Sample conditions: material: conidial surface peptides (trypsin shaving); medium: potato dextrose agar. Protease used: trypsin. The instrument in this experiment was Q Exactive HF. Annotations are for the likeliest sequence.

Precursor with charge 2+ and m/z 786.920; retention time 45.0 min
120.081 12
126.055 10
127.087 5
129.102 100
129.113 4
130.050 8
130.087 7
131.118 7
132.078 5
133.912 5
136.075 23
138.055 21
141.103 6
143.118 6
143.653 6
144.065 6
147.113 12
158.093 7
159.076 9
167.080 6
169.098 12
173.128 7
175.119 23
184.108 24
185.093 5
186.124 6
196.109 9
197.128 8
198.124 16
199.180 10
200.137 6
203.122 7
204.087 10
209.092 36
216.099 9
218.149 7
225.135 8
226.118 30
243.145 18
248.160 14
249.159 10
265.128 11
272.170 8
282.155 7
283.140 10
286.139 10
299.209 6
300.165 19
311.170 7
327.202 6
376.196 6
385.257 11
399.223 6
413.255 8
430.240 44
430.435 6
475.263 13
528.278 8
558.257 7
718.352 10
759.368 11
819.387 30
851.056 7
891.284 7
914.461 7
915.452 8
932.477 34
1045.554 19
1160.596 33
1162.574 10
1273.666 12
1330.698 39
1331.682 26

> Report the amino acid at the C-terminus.
Arginine (R)

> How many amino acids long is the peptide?
It contains 14 residues.

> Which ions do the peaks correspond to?
m/z 175.119: y1
m/z 376.196: y3
m/z 475.263: y4
m/z 718.352: y6
m/z 819.387: y7
m/z 932.477: y8
m/z 1045.554: y9
m/z 1160.596: y10
m/z 1273.666: y11
m/z 1330.698: y12
m/z 243.145: b2
m/z 300.165: b3
m/z 413.255: b4
m/z 528.278: b5
m/z 158.093: y1-NH3
m/z 914.461: y8-H2O
m/z 915.452: y8-NH3
m/z 225.135: b2-H2O
m/z 226.118: b2-NH3
m/z 282.155: b3-H2O
m/z 283.140: b3-NH3
m/z 272.170: a3
m/z 385.257: a4
m/z 286.139: internal-GID
m/z 299.209: internal-KGI
m/z 399.223: internal-GIDI
m/z 129.113: immonium R

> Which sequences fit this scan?
1) NKGIDIITNEVSNR (near certain, 99%)

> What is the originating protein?
Adenyl-nucleotide exchange factor sse1 (AnigIFM63604_000697, A0A254TN73, Aspergillus niger), residues 20 to 33 (other genes whose proteins hold it: 5).

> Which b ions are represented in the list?
b2, b3, b4 and b5.

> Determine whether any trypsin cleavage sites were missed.
1, C-terminal to K2.

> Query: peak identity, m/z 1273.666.
The peak at m/z 1273.666 is assigned to y11, which represents the last 11 residues (IDIITNEVSNR), charge 1+.